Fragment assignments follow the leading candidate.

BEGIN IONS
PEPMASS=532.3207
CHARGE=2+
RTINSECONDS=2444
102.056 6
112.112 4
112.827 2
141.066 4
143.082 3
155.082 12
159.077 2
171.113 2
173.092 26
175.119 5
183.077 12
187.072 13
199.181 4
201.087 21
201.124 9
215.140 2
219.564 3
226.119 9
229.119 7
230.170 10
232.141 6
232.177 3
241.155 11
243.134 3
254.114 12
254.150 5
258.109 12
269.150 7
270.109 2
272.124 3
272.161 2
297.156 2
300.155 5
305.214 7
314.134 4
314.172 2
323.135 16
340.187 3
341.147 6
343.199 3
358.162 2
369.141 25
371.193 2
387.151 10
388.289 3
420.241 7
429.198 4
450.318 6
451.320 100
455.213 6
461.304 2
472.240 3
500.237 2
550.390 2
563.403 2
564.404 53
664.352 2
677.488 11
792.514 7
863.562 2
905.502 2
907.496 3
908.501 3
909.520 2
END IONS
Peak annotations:
  451.320 y1
  564.404 y2
  677.488 y3
  792.514 y4
  201.087 b2
  272.124 b3
  387.151 b4
  500.237 b5
  183.077 b2-H2O
  254.114 b3-H2O
  369.141 b4-H2O
  102.056 a1
  173.092 a2
  472.240 a5
  143.082 internal-AA
  159.077 internal-AD-CO
  187.072 internal-AD
  201.124 internal-DL-CO
  229.119 internal-DL
  258.109 internal-AAD
  300.155 internal-ADL
  371.193 internal-AADL
  305.214 intact tag
Candidate: EAADLIK(+304.21)
Match confidence: 98%
Modifications: a TMTpro tag on K7
Chemical formula: C41[13C]7H83N9[15N]2O15
Backbone bonds with an ion: 5 of 6
Measured neutral mass: 1062.627 Da
Stretches of unproven order: E1-A2

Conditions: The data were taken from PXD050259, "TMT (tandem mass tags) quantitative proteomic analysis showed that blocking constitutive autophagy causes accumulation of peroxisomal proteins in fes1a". The specimen is from Arabidopsis thaliana. Conditions of this sample: material: seedlings; medium: MS solid medium. The proteins had been digested by trypsin. The measurements used Q Exactive HF as the mass spectrometer and HCD for fragmentation.